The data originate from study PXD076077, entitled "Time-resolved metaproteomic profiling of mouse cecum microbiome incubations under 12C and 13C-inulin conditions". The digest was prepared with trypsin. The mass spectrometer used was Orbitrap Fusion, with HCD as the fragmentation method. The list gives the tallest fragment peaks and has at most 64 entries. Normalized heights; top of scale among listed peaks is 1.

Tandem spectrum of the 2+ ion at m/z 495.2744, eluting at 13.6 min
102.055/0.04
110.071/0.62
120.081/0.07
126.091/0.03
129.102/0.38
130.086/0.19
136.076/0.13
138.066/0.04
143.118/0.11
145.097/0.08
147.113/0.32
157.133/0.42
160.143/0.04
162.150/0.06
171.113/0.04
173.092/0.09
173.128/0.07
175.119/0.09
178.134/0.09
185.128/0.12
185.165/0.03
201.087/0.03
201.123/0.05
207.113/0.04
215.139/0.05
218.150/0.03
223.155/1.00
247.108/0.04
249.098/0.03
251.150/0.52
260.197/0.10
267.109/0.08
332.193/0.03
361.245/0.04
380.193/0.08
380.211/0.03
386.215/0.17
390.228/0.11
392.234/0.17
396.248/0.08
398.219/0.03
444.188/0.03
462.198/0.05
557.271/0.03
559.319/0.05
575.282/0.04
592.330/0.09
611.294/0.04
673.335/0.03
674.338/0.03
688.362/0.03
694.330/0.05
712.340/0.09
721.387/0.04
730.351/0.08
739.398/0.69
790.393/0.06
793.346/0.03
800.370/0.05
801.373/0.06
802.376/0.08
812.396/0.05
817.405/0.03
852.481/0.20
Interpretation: HIFGSSTIK
Match confidence: 99%
Monoisotopic mass: 988.5342 Da
Error: +0.1 ppm
Matched intensity: 60%
Cleavages seen: 6 of 8
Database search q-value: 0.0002
Observed mass: 988.534 Da
Fragment annotation:
102.055/0.04 [?]
110.071/0.62 [immonium H]
120.081/0.07 [immonium F]
126.091/0.03 [?]
129.102/0.38 [y1-18]
130.086/0.19 [y1-17]
136.076/0.13 [?]
138.066/0.04 [?]
143.118/0.11 [?]
145.097/0.08 [?]
147.113/0.32 [y1]
157.133/0.42 [?]
160.143/0.04 [?]
162.150/0.06 [?]
171.113/0.04 [?]
173.092/0.09 [?]
173.128/0.07 [?]
175.119/0.09 [?]
178.134/0.09 [?]
185.128/0.12 [?]
185.165/0.03 [?]
201.087/0.03 [?]
201.123/0.05 [?]
207.113/0.04 [?]
215.139/0.05 [int. TI]
218.150/0.03 [?]
223.155/1.00 [a2]
247.108/0.04 [?]
249.098/0.03 [?]
251.150/0.52 [b2]
260.197/0.10 [y2]
267.109/0.08 [?]
332.193/0.03 [?]
361.245/0.04 [y3]
380.193/0.08 [?]
380.211/0.03 [b3-18]
386.215/0.17 [?]
390.228/0.11 [?]
392.234/0.17 [?]
396.248/0.08 [?]
398.219/0.03 [b3]
444.188/0.03 [?]
462.198/0.05 [?]
557.271/0.03 [?]
559.319/0.05 [?]
575.282/0.04 [?]
592.330/0.09 [y6]
611.294/0.04 [b6-18]
673.335/0.03 [?]
674.338/0.03 [?]
688.362/0.03 [?]
694.330/0.05 [?]
712.340/0.09 [b7-18]
721.387/0.04 [y7-18]
730.351/0.08 [b7]
739.398/0.69 [y7]
790.393/0.06 [?]
793.346/0.03 [?]
800.370/0.05 [?]
801.373/0.06 [?]
802.376/0.08 [?]
812.396/0.05 [?]
817.405/0.03 [?]
852.481/0.20 [y8]